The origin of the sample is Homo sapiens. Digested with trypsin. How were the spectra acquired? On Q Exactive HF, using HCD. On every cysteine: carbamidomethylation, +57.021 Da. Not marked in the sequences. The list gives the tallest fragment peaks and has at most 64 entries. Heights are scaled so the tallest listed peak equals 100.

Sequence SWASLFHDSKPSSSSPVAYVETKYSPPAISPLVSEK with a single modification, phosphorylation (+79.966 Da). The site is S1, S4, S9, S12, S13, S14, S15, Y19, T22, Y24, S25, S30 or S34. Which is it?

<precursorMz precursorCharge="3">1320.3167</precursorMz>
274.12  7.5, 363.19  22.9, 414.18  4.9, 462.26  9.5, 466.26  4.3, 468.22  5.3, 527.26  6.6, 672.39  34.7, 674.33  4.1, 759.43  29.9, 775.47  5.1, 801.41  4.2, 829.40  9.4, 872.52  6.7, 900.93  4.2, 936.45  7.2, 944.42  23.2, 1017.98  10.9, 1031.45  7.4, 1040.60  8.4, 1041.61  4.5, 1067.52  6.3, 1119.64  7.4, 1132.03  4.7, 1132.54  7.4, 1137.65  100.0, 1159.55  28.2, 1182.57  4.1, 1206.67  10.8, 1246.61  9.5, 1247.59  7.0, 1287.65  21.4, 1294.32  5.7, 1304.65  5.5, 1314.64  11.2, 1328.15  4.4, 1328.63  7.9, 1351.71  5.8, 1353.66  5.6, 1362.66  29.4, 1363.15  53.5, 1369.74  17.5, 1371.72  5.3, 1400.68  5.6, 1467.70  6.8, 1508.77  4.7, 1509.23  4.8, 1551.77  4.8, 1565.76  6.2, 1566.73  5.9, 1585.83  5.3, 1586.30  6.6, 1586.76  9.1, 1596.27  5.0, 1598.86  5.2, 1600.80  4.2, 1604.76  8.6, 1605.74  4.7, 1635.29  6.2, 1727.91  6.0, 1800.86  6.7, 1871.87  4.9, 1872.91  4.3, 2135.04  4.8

The modification lies on S25, hence SWASLFHDSKPSSSSPVAYVETKYS[Phospho]PPAISPLVSEK. The assignment to S25 agrees with y12 at 1304.65 and b24(2+) at 1328.15, while the assignment to Y24 does not. S25 fits b23(2+) at 1246.61, y12 at 1304.65 and y13 at 1467.70; the alternative, T22, fails to. The site that agrees with y7 at 759.43, y10 at 1040.60 and y11 at 1137.65 is S25 and not S30.

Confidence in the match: 99%
Ion assignments: {"b2": 274.12, "y3": 363.19, "b4-H2O": 414.18, "y4": 462.26, "PPAIS internal": 466.26, "HDSK internal": 468.22, "b5-H2O": 527.26, "y6": 672.39, "b6-H2O": 674.33, "y7": 759.43, "a7": 801.41, "b7": 829.40, "y8": 872.52, "b17(2+)": 900.93, "b18(2+)": 936.45, "b8": 944.42, "b19(2+)": 1017.98, "b9": 1031.45, "y10": 1040.60, "b20(2+)": 1067.52, "y11-H2O": 1119.64, "b21(2+)": 1132.03, "y11": 1137.65, "b10": 1159.55, "b22(2+)": 1182.57, "y12-H3PO4": 1206.67, "b23(2+)": 1246.61, "precursor-H3PO4(3+)": 1287.65, "y12": 1304.65, "precursor-NH3(3+)": 1314.64, "b24(2+)": 1328.15, "y26-H3PO4(2+)": 1351.71, "b25-H3PO4(2+)": 1362.66, "b25-H3PO4(2+) isotope": 1363.15, "y13-H3PO4": 1369.74, "y26(2+)": 1400.68, "y13": 1467.70, "b29-H3PO4(2+)": 1551.77, "y29(2+)": 1565.76, "y15-H3PO4": 1598.86, "b15": 1604.76, "y16-H3PO4": 1727.91, "b17": 1800.86, "b18": 1871.87}